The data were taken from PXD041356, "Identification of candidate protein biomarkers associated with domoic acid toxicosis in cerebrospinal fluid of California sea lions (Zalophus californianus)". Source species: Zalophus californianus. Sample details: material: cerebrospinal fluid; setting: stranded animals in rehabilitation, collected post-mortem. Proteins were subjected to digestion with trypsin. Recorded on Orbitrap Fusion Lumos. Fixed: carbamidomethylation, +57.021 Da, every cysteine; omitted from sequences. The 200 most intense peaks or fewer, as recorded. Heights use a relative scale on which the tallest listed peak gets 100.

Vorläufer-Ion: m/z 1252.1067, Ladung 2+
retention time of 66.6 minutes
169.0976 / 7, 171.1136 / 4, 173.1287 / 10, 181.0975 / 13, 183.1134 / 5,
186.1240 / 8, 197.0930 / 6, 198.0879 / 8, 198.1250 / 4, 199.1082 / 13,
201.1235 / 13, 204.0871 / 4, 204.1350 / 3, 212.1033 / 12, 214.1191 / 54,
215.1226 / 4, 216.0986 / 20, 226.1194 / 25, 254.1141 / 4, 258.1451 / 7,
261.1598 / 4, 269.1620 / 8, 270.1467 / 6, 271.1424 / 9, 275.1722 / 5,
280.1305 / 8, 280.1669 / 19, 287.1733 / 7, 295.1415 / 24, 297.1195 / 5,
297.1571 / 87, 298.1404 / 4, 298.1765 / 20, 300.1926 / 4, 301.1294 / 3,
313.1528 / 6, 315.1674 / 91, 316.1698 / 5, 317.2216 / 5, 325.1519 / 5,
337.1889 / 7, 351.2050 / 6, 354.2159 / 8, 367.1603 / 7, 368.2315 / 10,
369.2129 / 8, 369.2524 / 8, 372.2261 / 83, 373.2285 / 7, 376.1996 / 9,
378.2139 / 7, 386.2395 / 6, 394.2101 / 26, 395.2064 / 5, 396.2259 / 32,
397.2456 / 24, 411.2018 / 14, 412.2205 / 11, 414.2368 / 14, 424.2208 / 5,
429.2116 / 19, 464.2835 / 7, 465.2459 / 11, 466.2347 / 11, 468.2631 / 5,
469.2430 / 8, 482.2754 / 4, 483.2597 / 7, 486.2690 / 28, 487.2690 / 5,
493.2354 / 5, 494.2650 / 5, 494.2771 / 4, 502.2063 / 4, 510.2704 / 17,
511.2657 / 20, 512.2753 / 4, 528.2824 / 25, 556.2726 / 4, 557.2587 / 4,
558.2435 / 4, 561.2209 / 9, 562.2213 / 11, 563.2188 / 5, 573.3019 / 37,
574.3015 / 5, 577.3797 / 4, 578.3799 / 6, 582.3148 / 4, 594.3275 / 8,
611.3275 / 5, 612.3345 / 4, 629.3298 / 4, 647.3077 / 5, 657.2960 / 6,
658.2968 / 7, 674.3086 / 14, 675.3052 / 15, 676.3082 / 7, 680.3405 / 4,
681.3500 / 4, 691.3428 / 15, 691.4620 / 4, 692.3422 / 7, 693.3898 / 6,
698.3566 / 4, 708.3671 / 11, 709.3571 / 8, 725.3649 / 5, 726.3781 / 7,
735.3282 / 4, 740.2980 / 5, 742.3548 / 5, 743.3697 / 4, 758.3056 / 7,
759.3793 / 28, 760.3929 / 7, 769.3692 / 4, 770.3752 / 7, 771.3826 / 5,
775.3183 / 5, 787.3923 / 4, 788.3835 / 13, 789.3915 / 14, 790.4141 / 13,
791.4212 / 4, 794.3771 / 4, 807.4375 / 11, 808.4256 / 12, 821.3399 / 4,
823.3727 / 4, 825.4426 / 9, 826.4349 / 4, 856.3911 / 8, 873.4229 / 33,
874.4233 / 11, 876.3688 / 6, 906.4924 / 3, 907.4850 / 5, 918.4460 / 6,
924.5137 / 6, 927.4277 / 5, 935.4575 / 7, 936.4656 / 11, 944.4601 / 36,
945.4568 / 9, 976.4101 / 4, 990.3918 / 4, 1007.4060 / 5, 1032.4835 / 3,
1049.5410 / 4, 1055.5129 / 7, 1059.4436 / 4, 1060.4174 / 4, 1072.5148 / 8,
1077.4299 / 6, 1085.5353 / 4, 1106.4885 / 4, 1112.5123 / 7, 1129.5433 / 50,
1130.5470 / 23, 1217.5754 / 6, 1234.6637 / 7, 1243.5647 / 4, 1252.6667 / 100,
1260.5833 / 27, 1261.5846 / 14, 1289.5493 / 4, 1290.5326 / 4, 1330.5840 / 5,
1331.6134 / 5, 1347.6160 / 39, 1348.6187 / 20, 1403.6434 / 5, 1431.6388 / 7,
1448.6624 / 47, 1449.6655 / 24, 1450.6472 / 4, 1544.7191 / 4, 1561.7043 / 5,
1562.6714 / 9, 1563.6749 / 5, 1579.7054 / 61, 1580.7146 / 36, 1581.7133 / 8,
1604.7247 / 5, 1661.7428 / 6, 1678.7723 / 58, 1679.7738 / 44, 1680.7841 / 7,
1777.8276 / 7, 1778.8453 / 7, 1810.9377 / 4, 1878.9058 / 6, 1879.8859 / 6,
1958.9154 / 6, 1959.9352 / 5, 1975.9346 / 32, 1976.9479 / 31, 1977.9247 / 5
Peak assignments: 315.1674: b_3, 297.1571: b_3-H2O, 372.2261: y_3, 1579.7054: y_14, 1678.7723: y_15, 214.1191: b_2, 1129.5433: y_10, 1448.6624: y_13, 1679.7738: y_15 isotope, 1347.6160: y_12, 573.3019: y_5, 1580.7146: y_14 isotope, 944.4601: y_8, 873.4229: y_7, 396.2259: b_4-H2O, 1975.9346: y_18, 1976.9479: y_18 isotope, 486.2690: y_4, 759.3793: y_6, 1260.5833: y_11, 528.2824: b_5, 226.1194: internal PQ, 295.1415: internal NPT-H2O, 1449.6655: y_13 isotope, 397.2456: internal PTVV, 1130.5470: y_10 isotope, 216.0986: internal NT, 298.1765: internal PTV, 1348.6187: y_12 isotope, 429.2116: internal NTVN, 280.1669: internal PTV-H2O, 510.2704: b_5-H2O, 414.2368: b_4, 674.3086: y_12++, 1261.5846: y_11 isotope, 181.0975: internal PT-H2O, 199.1082: internal PT, 201.1235: internal TV, 212.1033: internal NP, 808.4256: b_8-NH3, 708.3671: b_7-H2O, 874.4233: y_7 isotope, 807.4375: b_8-H2O, 412.2205: internal TVNP, 173.1287: internal TV-CO, 945.4568: y_8 isotope, 825.4426: b_8, 1562.6714: y_14-NH3, 186.1240: a_2, 709.3571: b_7-NH3, 354.2159: y_3-H2O, 469.2430: y_4-NH3, 1581.7133: y_14 2nd isotope, 198.0879: internal NT-H2O, 856.3911: y_7-NH3, 1072.5148: y_9, 1778.8453: y_16 isotope, 258.1451: y_2-NH3, 726.3781: b_7, 1777.8276: y_16, 1680.7841: y_15 2nd isotope, 287.1733: a_3, 1431.6388: y_13-NH3, 1112.5123: y_10-NH3, 373.2285: y_3 isotope, 1878.9058: y_17, 313.1528: internal NPT, 1661.7428: y_15-NH3, 924.5137: b_9, 386.2395: a_4, 197.0930: b_2-NH3, 1958.9154: y_18-NH3, 1563.6749: y_14-NH3 isotope, 183.1134: internal TV-H2O, 927.4277: y_8-NH3, 907.4850: b_9-NH3, 275.1722: y_2, 487.2690: y_4 isotope, 742.3548: y_6-NH3, 1330.5840: y_12-NH3, 1959.9352: y_18-NH3 isotope, 1561.7043: y_14-H2O, 574.3015: y_5 isotope, 316.1698: b_3 isotope, 298.1404: b_3-NH3, 629.3298: internal PTVVMT, 556.2726: y_5-NH3, 215.1226: b_2 isotope, 1243.5647: y_11-NH3, 502.2063: internal NWSN, 300.1926: internal TVV, 198.1250: internal PQ-CO, 171.1136: internal PT-CO, 301.1294: internal NW
Best match: VNTVNPTVVMTSMGQANWSNPQK
Posterior probability: 99%
PTMs: none
Explained intensity: 68%
Order taken from the database: V1-N2, Q22-K23